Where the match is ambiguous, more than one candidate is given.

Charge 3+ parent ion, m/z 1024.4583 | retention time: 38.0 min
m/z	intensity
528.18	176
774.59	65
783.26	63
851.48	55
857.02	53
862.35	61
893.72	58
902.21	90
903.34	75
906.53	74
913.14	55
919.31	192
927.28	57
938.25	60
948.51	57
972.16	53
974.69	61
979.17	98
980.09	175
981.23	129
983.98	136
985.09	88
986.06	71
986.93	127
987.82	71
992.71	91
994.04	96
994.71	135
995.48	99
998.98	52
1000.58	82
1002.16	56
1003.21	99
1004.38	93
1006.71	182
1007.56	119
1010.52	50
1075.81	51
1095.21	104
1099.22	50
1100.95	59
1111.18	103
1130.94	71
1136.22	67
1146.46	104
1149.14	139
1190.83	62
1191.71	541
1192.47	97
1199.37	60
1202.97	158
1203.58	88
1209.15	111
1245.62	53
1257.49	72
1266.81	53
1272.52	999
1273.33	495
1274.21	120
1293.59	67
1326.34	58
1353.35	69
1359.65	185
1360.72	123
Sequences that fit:
1) KGGFYSYLSLSSHDSDC(cam)GEVTNYIDEK | 0.60
2) something else | 0.40
Neutral mass: 3070.353 Da
Explained peaks: 1146.46 b21^2 | 1202.97 b22^2 | 1203.58 b11 | 1272.52 b12-H2O | 1273.33 b12-H2O M+1

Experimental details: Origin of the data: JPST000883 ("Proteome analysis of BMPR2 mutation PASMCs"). The sample is from Mus musculus. Experimental condition: material: pulmonary artery smooth muscle cells; treatment: hypoxia. Digestion protease: trypsin. Data acquired on Orbitrap Fusion ETD. MS2 resolution: low (0.5 m/z tolerance).